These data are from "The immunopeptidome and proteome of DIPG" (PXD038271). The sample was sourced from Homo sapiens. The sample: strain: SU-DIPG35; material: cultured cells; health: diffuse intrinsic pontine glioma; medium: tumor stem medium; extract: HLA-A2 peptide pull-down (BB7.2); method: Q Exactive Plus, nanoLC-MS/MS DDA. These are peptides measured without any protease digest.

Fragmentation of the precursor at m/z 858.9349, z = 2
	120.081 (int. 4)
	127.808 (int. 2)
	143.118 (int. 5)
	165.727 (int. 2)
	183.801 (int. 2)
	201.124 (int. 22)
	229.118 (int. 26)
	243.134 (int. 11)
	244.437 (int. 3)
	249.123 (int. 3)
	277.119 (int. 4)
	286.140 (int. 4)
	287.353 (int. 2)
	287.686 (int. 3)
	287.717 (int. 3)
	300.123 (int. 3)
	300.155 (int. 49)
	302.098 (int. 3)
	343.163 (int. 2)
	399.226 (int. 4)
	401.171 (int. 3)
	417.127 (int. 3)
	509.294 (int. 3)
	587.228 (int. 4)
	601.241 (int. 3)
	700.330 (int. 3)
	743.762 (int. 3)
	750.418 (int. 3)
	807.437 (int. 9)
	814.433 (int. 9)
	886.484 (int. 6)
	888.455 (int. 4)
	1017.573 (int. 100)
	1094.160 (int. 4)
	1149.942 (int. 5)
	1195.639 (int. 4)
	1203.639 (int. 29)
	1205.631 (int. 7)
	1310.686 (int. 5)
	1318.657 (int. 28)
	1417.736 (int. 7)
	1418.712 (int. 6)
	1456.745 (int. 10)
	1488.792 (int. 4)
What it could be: {"DIAVDGEPLGRVSFEL": "99%"}
Monoisotopic mass: 1715.8730 Da | Share of listed intensity explained: 80% | Cleavages seen: 8 of 15 | From protein: Peptidyl-prolyl cis-trans isomerase A (PPIA, P62937) | Location: 9-24 | Neutral mass: 1715.855 Da
Explained peaks:
  120.081 imm(F)
  201.124 a2
  229.118 b2
  243.134 y2-H2O
  249.123 int(FE-CO)
  277.119 int(FE)
  286.140 int(AVD)
  300.155 b3
  302.098 int(DGE)
  343.163 int(AVDG)
  399.226 b4
  401.171 int(VDGE)
  509.294 y9^2
  750.418 y6
  807.437 y7
  1017.573 y9
  1203.639 y11
  1205.631 b12-NH3
  1318.657 y12
  1417.736 y13
  1456.745 b14
  1488.792 y14